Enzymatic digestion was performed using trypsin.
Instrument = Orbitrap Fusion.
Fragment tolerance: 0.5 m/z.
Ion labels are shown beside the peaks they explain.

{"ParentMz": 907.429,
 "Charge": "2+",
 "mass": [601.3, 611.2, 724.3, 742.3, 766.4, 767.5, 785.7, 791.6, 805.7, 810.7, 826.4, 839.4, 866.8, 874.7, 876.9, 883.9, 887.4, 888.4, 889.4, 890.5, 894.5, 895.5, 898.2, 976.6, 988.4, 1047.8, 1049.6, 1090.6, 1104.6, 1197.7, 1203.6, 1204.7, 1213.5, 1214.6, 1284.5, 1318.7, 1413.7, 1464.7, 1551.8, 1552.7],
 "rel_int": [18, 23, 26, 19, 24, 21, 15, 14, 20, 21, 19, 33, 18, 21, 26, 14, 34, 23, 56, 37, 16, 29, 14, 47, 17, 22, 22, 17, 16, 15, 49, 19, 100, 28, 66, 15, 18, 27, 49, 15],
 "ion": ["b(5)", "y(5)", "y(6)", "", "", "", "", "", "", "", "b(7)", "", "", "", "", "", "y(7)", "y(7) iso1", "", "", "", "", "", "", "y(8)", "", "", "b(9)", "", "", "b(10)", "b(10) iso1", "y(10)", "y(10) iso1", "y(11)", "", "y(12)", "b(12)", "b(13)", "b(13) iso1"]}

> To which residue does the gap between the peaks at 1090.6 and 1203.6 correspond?
The separation is 113.0, consistent with leucine or isoleucine (L/I) at residue mass 113.1.

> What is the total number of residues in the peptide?
The peptide has 15 residues.

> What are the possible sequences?
TLWEAPQTYINM(+15.99)SPF (confidence 99%)

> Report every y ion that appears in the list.
y5, y6, y7, y8, y10, y11 and y12.